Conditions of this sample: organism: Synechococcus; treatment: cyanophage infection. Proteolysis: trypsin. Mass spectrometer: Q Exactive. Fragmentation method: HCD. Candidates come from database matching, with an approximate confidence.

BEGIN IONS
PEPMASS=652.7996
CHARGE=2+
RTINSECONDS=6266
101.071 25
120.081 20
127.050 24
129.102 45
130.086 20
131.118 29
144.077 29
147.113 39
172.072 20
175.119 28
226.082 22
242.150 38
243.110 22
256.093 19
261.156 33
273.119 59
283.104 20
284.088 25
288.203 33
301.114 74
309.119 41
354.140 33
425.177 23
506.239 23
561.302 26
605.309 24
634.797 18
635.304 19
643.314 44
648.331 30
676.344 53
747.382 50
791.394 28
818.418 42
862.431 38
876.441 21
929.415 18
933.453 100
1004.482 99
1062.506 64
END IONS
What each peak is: 175.119 = y1 +R, 506.239 = y4 +EAM, 605.309 = y5 +V, 676.344 = y6 +A, 747.382 = y7 +A, 818.418 = y8 +A, 933.453 = y9 +D, 1004.482 = y10 +A, 172.072 = b1 +[+57.0215]-N, 301.114 = b2 +E, 283.104 = b2-H2O, 284.088 = b2-NH3, 354.140 = b3-H2O, 144.077 = a1, 273.119 = a2, 242.150 = internal AAV
Peptide call: [+57.0215]-NEADAAAVEAMR, 40% or NE[+57.0215]ADAAAVEAMR, 30%
Precursor neutral mass: 1303.585 Da